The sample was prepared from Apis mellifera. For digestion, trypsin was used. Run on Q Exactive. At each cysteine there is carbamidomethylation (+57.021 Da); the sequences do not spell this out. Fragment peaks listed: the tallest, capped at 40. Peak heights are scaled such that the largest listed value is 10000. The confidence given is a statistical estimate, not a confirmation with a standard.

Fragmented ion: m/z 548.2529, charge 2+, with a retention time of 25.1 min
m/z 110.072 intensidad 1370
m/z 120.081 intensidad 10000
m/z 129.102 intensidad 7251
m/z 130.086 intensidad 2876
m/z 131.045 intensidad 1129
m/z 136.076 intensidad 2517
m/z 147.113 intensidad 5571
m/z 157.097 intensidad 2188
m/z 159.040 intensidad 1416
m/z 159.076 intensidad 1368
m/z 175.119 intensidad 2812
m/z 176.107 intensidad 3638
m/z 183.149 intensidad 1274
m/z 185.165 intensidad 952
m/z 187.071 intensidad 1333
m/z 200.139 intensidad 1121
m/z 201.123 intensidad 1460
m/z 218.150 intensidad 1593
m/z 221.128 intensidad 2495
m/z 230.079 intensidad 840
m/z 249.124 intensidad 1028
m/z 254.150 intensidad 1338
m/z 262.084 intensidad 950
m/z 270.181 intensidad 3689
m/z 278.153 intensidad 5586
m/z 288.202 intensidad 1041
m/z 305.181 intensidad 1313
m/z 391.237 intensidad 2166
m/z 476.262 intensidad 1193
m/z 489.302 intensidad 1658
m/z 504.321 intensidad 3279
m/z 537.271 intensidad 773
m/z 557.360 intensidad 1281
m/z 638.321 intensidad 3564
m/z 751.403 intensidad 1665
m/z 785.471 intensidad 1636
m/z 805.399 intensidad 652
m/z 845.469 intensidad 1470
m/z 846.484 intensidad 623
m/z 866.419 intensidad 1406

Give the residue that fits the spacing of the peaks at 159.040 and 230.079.
The peaks are 71.039 apart, matching alanine (A) with residue mass 71.037.

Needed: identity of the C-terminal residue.
K (lysine).

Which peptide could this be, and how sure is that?
- (+43.01)-DADLTTMSAK: 0.90

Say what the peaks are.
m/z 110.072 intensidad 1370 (?)
m/z 120.081 intensidad 10000 (?)
m/z 129.102 intensidad 7251 (y1-18)
m/z 130.086 intensidad 2876 (y1-17)
m/z 131.045 intensidad 1129 (a1)
m/z 136.076 intensidad 2517 (?)
m/z 147.113 intensidad 5571 (y1)
m/z 157.097 intensidad 2188 (?)
m/z 159.040 intensidad 1416 (b1)
m/z 159.076 intensidad 1368 (?)
m/z 175.119 intensidad 2812 (?)
m/z 176.107 intensidad 3638 (?)
m/z 183.149 intensidad 1274 (?)
m/z 185.165 intensidad 952 (?)
m/z 187.071 intensidad 1333 (?)
m/z 200.139 intensidad 1121 (y2-18)
m/z 201.123 intensidad 1460 (y2-17)
m/z 218.150 intensidad 1593 (y2)
m/z 221.128 intensidad 2495 (?)
m/z 230.079 intensidad 840 (b2)
m/z 249.124 intensidad 1028 (?)
m/z 254.150 intensidad 1338 (?)
m/z 262.084 intensidad 950 (?)
m/z 270.181 intensidad 3689 (?)
m/z 278.153 intensidad 5586 (?)
m/z 288.202 intensidad 1041 (?)
m/z 305.181 intensidad 1313 (y3)
m/z 391.237 intensidad 2166 (?)
m/z 476.262 intensidad 1193 (?)
m/z 489.302 intensidad 1658 (?)
m/z 504.321 intensidad 3279 (?)
m/z 537.271 intensidad 773 (y5)
m/z 557.360 intensidad 1281 (?)
m/z 638.321 intensidad 3564 (y6)
m/z 751.403 intensidad 1665 (y7)
m/z 785.471 intensidad 1636 (?)
m/z 805.399 intensidad 652 (?)
m/z 845.469 intensidad 1470 (?)
m/z 846.484 intensidad 623 (?)
m/z 866.419 intensidad 1406 (y8)

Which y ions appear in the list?
y1, y2, y3, y5, y6, y7 and y8.

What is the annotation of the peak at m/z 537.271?
m/z 537.271 is labelled y5, which refers to the last 5 residues (TMSAK), charge 1+.

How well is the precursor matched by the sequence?
That is an error of -0.1 ppm, since the calculated m/z is 548.2530.

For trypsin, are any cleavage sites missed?
Zero missed sites.